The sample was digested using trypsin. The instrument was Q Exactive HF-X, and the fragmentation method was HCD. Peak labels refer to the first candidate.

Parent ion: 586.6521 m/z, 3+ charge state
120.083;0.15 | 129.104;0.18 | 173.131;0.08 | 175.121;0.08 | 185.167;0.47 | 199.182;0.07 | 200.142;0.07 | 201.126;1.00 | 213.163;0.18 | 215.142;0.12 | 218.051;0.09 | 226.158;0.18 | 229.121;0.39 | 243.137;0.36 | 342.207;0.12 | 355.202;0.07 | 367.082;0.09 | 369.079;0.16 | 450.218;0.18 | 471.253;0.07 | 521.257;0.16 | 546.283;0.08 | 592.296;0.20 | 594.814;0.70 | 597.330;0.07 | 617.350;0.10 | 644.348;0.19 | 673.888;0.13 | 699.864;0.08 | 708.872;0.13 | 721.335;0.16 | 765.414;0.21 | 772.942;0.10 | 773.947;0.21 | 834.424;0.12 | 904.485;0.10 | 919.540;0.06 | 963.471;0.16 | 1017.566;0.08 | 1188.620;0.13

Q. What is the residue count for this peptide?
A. 16 residues long.

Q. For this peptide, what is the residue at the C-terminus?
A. Arginine, i.e. R.

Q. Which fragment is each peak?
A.
mz,ion
175.12,y(1)
450.22,y(4)
521.26,y(5)
592.30,y(6)
721.34,y(7)
834.42,y(8)
963.47,y(9)
546.28,y(10)++
1188.62,y(11)
594.81,y(11)++
644.35,y(12)++
708.87,y(13)++
765.41,y(14)++
229.12,b(2)
342.21,b(3)
471.25,b(4)
699.86,y(13)-H2O++
201.13,a(2)
215.14,internal IE-CO
226.16,internal PK
243.14,internal IE
355.20,internal PKE
597.33,internal PKEIE

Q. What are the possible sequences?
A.
1. DIIEVPKEIEAASGMR (99%)

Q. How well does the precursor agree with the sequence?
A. The computed m/z is 586.6416; the error is therefore +17.9 ppm.